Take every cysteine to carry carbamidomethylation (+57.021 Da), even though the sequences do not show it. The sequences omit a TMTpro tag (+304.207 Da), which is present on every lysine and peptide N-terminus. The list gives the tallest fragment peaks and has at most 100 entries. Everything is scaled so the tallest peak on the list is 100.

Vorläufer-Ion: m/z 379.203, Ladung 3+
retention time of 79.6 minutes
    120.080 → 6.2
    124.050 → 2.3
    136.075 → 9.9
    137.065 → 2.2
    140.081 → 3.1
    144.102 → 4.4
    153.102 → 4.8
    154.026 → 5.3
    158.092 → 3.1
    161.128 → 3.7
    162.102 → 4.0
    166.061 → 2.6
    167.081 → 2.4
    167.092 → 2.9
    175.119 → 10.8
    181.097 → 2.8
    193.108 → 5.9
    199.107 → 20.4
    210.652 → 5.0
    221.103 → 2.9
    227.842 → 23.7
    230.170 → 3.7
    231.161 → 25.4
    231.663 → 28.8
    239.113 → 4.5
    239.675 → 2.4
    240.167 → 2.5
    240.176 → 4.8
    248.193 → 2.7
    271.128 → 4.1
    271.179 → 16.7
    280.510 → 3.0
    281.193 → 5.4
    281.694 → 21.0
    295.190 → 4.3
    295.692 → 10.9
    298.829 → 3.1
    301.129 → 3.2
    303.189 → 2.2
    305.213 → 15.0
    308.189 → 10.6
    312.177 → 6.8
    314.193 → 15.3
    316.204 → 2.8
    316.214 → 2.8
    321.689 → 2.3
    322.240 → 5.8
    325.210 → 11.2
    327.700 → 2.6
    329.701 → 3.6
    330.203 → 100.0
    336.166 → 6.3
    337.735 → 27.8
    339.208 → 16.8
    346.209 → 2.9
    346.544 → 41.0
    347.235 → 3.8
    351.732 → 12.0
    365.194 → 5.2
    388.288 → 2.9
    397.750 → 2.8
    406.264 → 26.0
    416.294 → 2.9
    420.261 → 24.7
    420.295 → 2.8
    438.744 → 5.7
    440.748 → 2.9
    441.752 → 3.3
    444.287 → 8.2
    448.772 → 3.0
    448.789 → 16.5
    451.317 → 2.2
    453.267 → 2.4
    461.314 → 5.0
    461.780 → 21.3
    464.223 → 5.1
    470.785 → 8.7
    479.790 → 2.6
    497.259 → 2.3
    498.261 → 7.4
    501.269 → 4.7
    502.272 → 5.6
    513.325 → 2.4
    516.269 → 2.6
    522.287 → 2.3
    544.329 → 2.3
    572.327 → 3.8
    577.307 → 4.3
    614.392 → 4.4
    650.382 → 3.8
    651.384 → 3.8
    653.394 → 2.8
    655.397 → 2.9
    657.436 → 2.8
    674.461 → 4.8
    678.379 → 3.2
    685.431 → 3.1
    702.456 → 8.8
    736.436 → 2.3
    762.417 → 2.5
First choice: RLGAHT[+79.9663]P, almost certain
Calculated monoisotopic mass: 1134.5871 Da
Intensity explained: 25%
Backbone bonds with an ion: 4 of 6
Protein's organism: Homo sapiens
Order taken from the database: L2-G3, T6-P7
Peak annotations: [(199.107, "y2-H3PO4+"), (231.161, "b1++"), (305.213, "whole tag"), (316.214, "b3++"), (336.166, "y3-H3PO4+"), (346.544, "precursor-H3PO4+++"), (351.732, "b4++"), (420.261, "b5++"), (461.314, "b1+"), (461.780, "b6-H3PO4++"), (464.223, "y5-H3PO4+"), (577.307, "y6-H3PO4+"), (614.392, "b3-NH3+"), (674.461, "a4+"), (685.431, "b4-NH3+"), (702.456, "b4+")]

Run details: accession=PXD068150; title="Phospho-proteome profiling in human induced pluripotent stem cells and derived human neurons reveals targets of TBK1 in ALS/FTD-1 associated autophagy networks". Origin (species): Homo sapiens. Recorded for this sample: method: TMTpro 18-plex, Orbitrap HCD MS2. Proteins were cut into peptides with trypsin. The spectra were recorded with HCD fragmentation.